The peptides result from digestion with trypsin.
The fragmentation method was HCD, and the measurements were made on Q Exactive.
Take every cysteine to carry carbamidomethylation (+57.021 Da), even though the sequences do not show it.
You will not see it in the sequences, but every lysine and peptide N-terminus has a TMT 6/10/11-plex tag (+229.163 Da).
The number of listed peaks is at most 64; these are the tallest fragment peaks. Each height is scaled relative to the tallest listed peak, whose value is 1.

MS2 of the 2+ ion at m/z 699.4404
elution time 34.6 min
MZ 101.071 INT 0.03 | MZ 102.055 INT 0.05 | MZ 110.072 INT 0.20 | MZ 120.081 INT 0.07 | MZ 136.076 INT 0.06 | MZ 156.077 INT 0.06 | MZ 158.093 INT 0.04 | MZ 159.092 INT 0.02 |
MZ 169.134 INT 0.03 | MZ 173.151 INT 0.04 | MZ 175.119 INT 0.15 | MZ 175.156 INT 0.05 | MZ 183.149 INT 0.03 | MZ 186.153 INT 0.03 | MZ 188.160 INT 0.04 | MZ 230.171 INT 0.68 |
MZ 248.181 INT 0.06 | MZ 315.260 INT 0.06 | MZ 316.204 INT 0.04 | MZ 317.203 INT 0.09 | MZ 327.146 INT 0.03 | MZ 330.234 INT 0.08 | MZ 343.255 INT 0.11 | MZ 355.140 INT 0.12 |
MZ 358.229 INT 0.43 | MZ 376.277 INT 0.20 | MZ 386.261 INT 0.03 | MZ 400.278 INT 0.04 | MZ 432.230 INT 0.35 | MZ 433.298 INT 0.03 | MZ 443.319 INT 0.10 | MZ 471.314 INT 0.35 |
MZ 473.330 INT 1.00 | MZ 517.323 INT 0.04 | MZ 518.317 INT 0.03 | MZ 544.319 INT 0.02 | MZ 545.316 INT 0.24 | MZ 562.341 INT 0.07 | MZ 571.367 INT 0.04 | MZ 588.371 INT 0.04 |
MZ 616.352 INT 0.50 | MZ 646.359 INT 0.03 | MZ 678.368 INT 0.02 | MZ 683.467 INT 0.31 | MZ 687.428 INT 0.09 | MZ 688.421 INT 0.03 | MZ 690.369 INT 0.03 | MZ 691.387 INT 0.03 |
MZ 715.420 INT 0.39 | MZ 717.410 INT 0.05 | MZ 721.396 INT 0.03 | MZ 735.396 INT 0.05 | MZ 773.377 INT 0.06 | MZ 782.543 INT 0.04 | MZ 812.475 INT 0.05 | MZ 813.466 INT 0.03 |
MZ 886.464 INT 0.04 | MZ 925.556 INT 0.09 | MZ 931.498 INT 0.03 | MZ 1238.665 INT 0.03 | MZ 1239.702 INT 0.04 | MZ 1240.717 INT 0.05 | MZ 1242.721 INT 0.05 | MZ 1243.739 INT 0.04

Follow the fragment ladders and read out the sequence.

Precursor m/z 699.4404 at 2+ works out to 1396.866 Da neutral mass.

y ladder, starting at 19.018 for water plus a proton, read from the C-terminus:
y1 376.277: +357.259 = K(+229.16)
y2 473.330: +97.053 = P
y4 683.467: +210.137 = a gap that could be L/I + P
y5 782.543: +99.076 = V
MH+ exceeds the last y ion by 615.33, corresponding to an open gap

b series from the N-terminal end, starting value H+ (1.007):
b1 317.203: +316.196 = S with the terminal +229.16
b2 432.230: +115.027 = D
b3 545.316: +113.086 = L/I
b4 616.352: +71.036 = A
b5 715.420: +99.068 = V
b6 812.475: +97.055 = P
b7 925.556: +113.081 = L/I
End of the b ladder to MH+ - H2O: 454.31 = a gap that could be K(+229.16) + P

For the matched peptide, SDIAVPIPK, the calculated mass is 1396.870 Da. Caveat: nothing in these steps tells L from I.

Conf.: 0.99
Peak assignments: 376.277 y1 | 473.330 y2 | 683.467 y4 | 782.543 y5 | 317.203 b1 | 432.230 b2 | 545.316 b3 | 616.352 b4 | 715.420 b5 | 812.475 b6 | 925.556 b7 | 517.323 a3 | 687.428 a5 | 230.171 whole tag